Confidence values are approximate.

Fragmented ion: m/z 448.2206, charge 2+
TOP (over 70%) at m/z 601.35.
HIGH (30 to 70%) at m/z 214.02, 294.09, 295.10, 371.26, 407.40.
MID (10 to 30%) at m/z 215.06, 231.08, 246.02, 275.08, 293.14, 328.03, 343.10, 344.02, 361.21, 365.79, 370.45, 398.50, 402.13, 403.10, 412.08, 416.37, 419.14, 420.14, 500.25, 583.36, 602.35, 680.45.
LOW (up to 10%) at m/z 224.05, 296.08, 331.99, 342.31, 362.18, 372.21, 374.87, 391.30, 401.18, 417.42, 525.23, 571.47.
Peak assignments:
371.26,y3
500.25,y4
601.35,y5
374.87,y6++
295.10,b2
525.23,b4
372.21,y3 M+1
602.35,y5 M+1
Sequence: FM(ox)TEPVR
Confidence: confident, 99%
Alternative assignments: none
Mass error: -0.3 ppm; Backbone bonds with an ion: 4 of 6; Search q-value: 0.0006; Protein: Probable eukaryotic initiation factor 4A (TCDM_08391, V5ASE8); Protein's organism: Trypanosoma cruzi; Precursor neutral mass: 894.427 Da; Order not fixed by the main ion series: P5-R7

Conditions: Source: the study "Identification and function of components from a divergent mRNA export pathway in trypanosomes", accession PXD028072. Sample organism: Trypanosoma cruzi Dm28c. Experimental condition: strain: Dm28c; treatment: pull-down bait TceIF4AIII. Enzyme: trypsin. These spectra were measured on LTQ Orbitrap XL ETD. Fragment masses are of low resolution, good to about 0.5 m/z.